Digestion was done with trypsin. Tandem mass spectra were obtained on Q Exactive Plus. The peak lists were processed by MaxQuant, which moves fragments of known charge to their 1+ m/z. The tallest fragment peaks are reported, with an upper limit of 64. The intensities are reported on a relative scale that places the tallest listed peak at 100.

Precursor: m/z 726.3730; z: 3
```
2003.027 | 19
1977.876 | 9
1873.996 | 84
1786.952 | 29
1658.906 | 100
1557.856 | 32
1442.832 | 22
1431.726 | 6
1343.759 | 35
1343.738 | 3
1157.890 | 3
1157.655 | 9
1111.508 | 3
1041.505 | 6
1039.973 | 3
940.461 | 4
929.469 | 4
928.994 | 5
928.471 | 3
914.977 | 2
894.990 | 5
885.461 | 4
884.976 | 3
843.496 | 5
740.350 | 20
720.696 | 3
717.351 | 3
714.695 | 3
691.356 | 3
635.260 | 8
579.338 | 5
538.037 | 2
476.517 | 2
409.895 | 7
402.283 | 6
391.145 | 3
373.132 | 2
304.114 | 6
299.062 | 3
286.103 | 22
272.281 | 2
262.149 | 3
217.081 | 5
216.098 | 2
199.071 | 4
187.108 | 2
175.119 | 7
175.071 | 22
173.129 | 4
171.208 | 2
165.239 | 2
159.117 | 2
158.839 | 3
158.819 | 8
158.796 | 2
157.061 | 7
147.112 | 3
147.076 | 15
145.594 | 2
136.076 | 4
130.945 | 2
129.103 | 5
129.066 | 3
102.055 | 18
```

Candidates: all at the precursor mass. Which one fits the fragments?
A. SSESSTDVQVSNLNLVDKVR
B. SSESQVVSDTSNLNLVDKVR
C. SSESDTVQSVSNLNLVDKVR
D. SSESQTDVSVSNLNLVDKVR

SSESQTDVSVSNLNLVDKVR, listed as D. In terms of matched b and y ions, the counts are 11 for A, 13 for B, 12 for C and 15 for D.

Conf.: near certain, 99%
Peak assignments:
* 1658.906 = y15
* 1873.996 = y17
* 1343.759 = y12
* 1557.856 = y14
* 1786.952 = y16
* 175.071 = b2
* 286.103 = b3-H2O
* 1442.832 = y13
* 2003.027 = b19
* 102.055 = imm(E)
* 147.076 = a2
* 1157.655 = y10
* 157.061 = b2-H2O
* 175.119 = y1
* 402.283 = y3
* 304.114 = b3
* 579.338 = y10 2+
* 928.994 = y17-NH3 2+
* 843.496 = y7
* 217.081 = SE internal
* 885.461 = y16-NH3 2+
* 199.071 = SE-H2O internal
* 884.976 = y16-H2O 2+
* 391.145 = b4
* 720.696 = precursor-NH3 3+
* 216.098 = SQ internal
* 373.132 = b4-H2O
* 187.108 = VS internal